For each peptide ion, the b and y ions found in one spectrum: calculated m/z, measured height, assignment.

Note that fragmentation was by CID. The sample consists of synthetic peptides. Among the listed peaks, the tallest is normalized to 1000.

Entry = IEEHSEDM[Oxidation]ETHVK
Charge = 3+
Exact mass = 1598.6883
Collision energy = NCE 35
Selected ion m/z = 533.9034
       m/e   Relative assignment
--------------------------------
   192.124          1       y3++
   243.134        219         b2
   246.181         58         y2
   298.637         16       b5++
   307.169          3       y5++
   363.159         27       b6++
   372.177         52         b3
   380.687        159       y6++
   383.240         50         y3
   420.672         73       b7++
   438.200        104       y7++
   484.288        178         y4
   494.190         40       b8++
   502.721         16       y8++
   509.235         54         b4
   546.237         84       y9++
   558.711         38       b9++
   596.267         31         b5
   609.235         12      b10++
   613.330        161         y5
   614.767        245      y10++
   677.764        220      b11++
   679.288        610      y11++
   725.310        126         b6
   727.299        255      b12++
   743.809       1000      y12++
   760.366         60         y6
   840.337        138         b7
   875.393         61         y7
   987.372         16         b8
  1004.435         25         y8
  1091.467         57         y9
  1116.415         10         b9
  1217.463          6        b10
  1228.526          1        y10
  1354.522          1        b11
//

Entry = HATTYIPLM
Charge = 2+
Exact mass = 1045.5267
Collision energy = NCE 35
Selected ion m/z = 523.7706
       m/e   Relative assignment
--------------------------------
   150.058          9         y1
   206.103          1       b4++
   209.103          1         b2
   263.142         15         y2
   310.151          1         b3
   344.177          4       b6++
   360.195        842         y3
   392.703        142       b7++
   411.199          4         b4
   449.245        151       b8++
   473.279         25         y4
   574.262         19         b5
   636.343          2         y5
   687.346       1000         b6
   737.390          1         y6
   784.399          7         b7
   838.438          1         y7
   897.483        120         b8
   909.475          1         y8
//

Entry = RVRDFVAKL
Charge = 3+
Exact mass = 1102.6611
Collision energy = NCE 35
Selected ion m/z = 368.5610
       m/e   Relative assignment
--------------------------------
   132.102        119         y1
   166.121         12       y3++
   206.643         24       b3++
   215.655         82       y4++
   256.177         48         b2
   260.197         23         y2
   264.156        363       b4++
   289.189          8       y5++
   331.234        348         y3
   337.690         40       b5++
   346.703         34       y6++
   387.224        135       b6++
   412.278          9         b3
   422.743        432       b7++
   424.753          4       y7++
   430.302         40         y4
   474.287         24       y8++
   486.791       1000       b8++
   527.305         68         b4
   577.371         48         y5
   674.373          5         b5
   692.398          3         y6
   773.442          4         b6
   844.479          3         b7
   848.499          1         y7
//

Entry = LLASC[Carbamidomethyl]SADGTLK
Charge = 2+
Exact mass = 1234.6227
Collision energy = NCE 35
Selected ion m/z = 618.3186
       m/e   Relative assignment
--------------------------------
   227.175        239         b2
   260.197         21         y2
   298.213        100         b3
   346.185          1       y7++
   361.245         19         y3
   385.245         45         b4
   418.266         85         y4
   426.200         52       y8++
   469.716         28       y9++
   505.235        256      y10++
   533.293         71         y5
   545.275         56         b5
   561.777        118      y11++
   604.330         86         y6
   632.307         10         b6
   691.362        226         y7
   703.344         23         b7
   818.371         71         b8
   851.393        247         y8
   875.393          8         b9
   938.425        486         y9
   976.440         26        b10
  1009.462       1000        y10
  1089.525         33        b11
  1122.546         19        y11
//

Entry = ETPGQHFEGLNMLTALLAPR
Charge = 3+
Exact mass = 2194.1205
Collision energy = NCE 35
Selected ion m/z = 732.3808
       m/e   Relative assignment
--------------------------------
   231.098         11         b2
   272.172        192         y2
   285.192         15       y5++
   328.150         20         b3
   343.209        451         y3
   371.235         21       y7++
   385.172         29         b4
   399.182         21       b7++
   456.293        463         y4
   463.704         17       b8++
   492.215         27       b9++
   493.297          9       y9++
   513.230         37         b5
   548.757         63      b10++
   550.318         26      y10++
   569.377        406         y5
   605.778         76      b11++
   635.371         56      y12++
   640.414        312         y6
   650.289        205         b6
   671.298        198      b12++
   741.462        537         y7
   778.364        109      b14++
   797.358        206         b7
   813.883        375      b15++
   854.546        259         y8
   870.425        569      b16++
   905.985         99      y16++
   926.967       1000      b17++
   934.496         25      y17++
   962.485        277      b18++
   983.022        206      y18++
   983.422        206         b9
   985.586        130         y9
  1033.546         36      y19++
  1096.506         48        b10
  1099.629         36        y10
  1210.549         17        b11
  1212.713         26        y11
  1269.735          6        y12
  1341.589          3        b12
  1454.673          7        b13
//